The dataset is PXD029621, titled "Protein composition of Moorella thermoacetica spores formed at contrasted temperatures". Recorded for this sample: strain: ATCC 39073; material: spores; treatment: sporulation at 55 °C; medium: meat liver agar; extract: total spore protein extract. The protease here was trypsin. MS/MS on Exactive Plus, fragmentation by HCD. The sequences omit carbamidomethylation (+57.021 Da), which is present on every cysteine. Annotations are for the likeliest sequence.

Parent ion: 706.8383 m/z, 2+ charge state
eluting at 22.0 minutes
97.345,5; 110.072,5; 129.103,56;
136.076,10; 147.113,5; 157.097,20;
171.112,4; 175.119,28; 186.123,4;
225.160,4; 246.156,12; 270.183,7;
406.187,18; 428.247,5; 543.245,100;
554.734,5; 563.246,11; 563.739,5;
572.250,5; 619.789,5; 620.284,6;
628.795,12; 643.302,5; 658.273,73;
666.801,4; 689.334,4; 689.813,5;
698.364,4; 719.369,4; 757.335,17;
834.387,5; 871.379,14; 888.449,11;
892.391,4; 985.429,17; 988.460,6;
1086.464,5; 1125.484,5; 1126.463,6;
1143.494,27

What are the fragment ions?
175.119,y_1
246.156,y_2
406.187,y_3
543.245,y_4
658.273,y_5
757.335,y_6
871.379,y_7
985.429,y_8
1086.464,y_9
1143.494,y_10
572.250,y_10++
628.795,y_11++
157.097,b_2
270.183,b_3
428.247,b_5
619.789,b_12++
1125.484,y_10-H2O
1126.463,y_10-NH3
563.246,y_10-H2O++
563.739,y_10-NH3++
620.284,y_11-NH3++
129.103,a_2
171.112,internal LG
110.072,imm H

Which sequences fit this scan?
- GVLGTNNVDHCAR, 0.99